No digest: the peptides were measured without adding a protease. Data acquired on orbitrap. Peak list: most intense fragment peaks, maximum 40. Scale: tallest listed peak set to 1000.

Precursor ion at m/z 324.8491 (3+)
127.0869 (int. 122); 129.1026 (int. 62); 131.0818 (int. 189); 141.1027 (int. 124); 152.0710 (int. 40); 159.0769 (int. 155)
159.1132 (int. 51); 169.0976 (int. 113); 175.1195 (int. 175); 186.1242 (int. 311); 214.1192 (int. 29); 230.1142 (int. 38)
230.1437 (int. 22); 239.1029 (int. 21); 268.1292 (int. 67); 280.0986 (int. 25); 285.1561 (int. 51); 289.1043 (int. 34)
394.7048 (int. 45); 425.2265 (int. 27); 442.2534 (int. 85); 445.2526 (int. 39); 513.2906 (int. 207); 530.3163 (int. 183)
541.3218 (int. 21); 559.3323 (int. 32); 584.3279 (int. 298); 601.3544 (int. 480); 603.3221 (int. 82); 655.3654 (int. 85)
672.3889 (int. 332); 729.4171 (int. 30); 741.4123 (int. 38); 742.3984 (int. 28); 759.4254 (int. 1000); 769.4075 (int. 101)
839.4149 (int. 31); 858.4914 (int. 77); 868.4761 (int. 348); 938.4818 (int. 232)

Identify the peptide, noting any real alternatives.
NVSAAAQRR
Reliability: confident

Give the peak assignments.
y1 = 175.1195, y3^2+ = 230.1437, y4 = 530.3163, y5 = 601.3544, y6 = 672.3889, y7 = 759.4254, y8 = 858.4914, b2 = 214.1192, y3-NH3 = 442.2534, y4-NH3 = 513.2906, y5-NH3 = 584.3279, y6-NH3 = 655.3654, y7-H2O = 741.4123, y7-NH3 = 742.3984, a2 = 186.1242, internal-SA-CO = 131.0818, internal-SA = 159.0769, internal-SAA = 230.1142

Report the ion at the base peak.
m/z: 759.4254 | Ion: y7 | Description: the last 7 residues (SAAAQRR), charge 1+